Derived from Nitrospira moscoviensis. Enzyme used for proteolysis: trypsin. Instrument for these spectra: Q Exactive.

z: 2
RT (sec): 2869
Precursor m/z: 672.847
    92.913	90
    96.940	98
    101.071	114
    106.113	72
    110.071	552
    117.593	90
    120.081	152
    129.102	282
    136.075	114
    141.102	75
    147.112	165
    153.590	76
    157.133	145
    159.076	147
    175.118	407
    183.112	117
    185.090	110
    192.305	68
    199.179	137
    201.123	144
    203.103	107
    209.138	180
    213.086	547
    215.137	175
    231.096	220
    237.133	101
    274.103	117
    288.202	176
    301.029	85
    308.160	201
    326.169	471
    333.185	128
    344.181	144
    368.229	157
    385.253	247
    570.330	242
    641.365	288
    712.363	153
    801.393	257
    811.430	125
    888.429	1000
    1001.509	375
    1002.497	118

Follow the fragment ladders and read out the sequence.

With a charge of 2+, the precursor at m/z 672.847 amounts to 1343.679 Da as a neutral molecule.

Reading the y ions from the C-terminus, with water plus a proton (19.018) as the start:
y1 175.118: +156.100 = R
y2 288.202: +113.084 = L/I
y3 385.253: +97.051 = P
y5 570.330: +185.077 = tentatively A + N, or G + Q, order unknown
y6 641.365: +71.035 = A
y7 801.393: +160.028 = C(+57.02)
y8 888.429: +87.036 = S
y9 1001.509: +113.080 = L/I
From: last y ion; to: whole peptide (MH+); difference: 343.18 = an open gap

b ions in order from the N-terminus, measured from a proton (1.007):
b2 231.096: +230.089 = tentatively E + T, order unknown
b3 344.181: +113.085 = L/I

Putting the steps together: <gap 230.089>LLSC(+57.02)A<gap 185.077>PLR. This is not a full sequence. L is written for L/I.

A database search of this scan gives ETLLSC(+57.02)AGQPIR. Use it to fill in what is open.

- ET: calculated 230.090, observed 230.089
- GQ: calculated 185.080, observed 185.077
Whole peptide: calculated 1343.687 Da, measured 1343.679.

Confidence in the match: almost certain
Fragment ions:
ion	m/z
y(8)	888.429
b(2)-H2O	213.086
b(3)-H2O	326.169
y(1)	175.118
y(9)	1001.509
y(6)	641.365
y(7)	801.393
y(3)	385.253
y(5)	570.330
b(2)	231.096
y(2)	288.202
int. TL	215.137
y(3)-NH3	368.229
int. LS	201.123
b(3)	344.181
int. LS-H2O	183.112
Q immonium	101.071
a(2)	203.103